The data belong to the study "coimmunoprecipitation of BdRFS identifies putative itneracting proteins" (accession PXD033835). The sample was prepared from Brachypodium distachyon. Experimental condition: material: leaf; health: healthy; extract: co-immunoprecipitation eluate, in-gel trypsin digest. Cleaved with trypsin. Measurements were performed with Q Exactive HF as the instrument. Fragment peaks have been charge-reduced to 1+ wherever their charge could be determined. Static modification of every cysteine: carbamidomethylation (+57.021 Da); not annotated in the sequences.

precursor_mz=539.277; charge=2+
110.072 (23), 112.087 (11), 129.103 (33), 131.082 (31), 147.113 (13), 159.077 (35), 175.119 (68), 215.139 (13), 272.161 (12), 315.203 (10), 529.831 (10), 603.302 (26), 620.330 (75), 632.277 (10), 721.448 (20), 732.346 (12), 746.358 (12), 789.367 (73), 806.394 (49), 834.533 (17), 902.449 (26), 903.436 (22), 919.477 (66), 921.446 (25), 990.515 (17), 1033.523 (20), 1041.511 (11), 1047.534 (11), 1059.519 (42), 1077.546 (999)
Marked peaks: 175.119 -> y_1 | 620.330 -> y_5 | 806.394 -> y_7 | 919.477 -> y_8 | 990.515 -> y_9 | 159.077 -> b_2 | 272.161 -> b_3 | 903.436 -> b_9 | 603.302 -> y_5-NH3 | 732.346 -> y_6-NH3 | 789.367 -> y_7-NH3 | 902.449 -> y_8-NH3 | 131.082 -> a_2 | 1077.546 -> precursor | 112.087 -> immonium R-NH3
Interpretation: SAIGEGMTRR (prob. 99%)
Modifications: none; Calculated monoisotopic mass: 1076.5397 Da; Explained intensity: 85%; Bonds covered: 5 of 9; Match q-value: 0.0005; Observed mass: 1076.539 Da; Order taken from the database: G4-E5, G6-R9